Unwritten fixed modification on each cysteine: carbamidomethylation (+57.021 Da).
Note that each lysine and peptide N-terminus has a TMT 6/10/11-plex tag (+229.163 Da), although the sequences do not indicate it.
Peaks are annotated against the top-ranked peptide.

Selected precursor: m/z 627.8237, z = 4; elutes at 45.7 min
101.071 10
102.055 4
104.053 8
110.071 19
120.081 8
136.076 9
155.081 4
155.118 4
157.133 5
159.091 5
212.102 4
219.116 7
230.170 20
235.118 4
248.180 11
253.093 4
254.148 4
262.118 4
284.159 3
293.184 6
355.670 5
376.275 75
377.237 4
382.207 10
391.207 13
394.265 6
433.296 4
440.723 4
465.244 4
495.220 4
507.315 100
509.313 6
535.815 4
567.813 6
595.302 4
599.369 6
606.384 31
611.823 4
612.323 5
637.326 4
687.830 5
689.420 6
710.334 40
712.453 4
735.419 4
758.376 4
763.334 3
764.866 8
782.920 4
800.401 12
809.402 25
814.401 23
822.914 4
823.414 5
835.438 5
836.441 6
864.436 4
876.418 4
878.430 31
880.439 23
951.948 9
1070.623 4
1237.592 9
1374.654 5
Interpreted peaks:
y(1)+ +K	376.275
y(2)+ +M	507.315
y(3)+ +V	606.384
y(8)++	567.813
y(11)++ +EDH	758.376
b(1)+ +F	377.237
b(2)+ +W(diox)	595.302
b(3)+ +D	710.334
b(4)+ +V	809.402
b(5)+ +A	880.439
b(8)+ +LED	1237.592
b(9)+ +H	1374.654
b(9)++	687.830
b(11)++ +PG	764.866
b(12)++ +V	814.401
b(13)++ +Q	878.430
b(14)++ +M(ox)	951.948
y(4)-CH4SO+	689.420
y(8)-CH4SO+	1070.623
y(8)-CH4SO++	535.815
precursor-CH4SO++++	611.823
internal PG	155.081
internal HP	235.118
internal DH	253.093
internal PGV	254.148
internal PGVQ	382.207
internal HPGV	391.207
internal LEDH	495.220
immonium Q	101.071
immonium E	102.055
immonium M	104.053
immonium H	110.071
immonium F	120.081
immonium W	159.091
whole tag	230.170
Best candidate: FW(diox)DVALEDHPGVQM(ox)VMK
Reliability: 90%
Close rivals: none found
Mods: dioxidation on W2 and oxidation on M14 | Elemental formula: C107[13C]8H176N24[15N]2O32S2 | Calculated monoisotopic mass: 2507.2594 Da | Mass error: +2.5 ppm | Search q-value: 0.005 | Species: Oceanidesulfovibrio marinus

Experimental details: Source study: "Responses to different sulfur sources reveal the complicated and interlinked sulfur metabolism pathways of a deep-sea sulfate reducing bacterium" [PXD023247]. Sample organism: Oceanidesulfovibrio marinus. Sample conditions: run type: fraction series; strain: CS1; material: cells. Digestion enzyme: trypsin. Run on Q Exactive Plus, fragmented with HCD.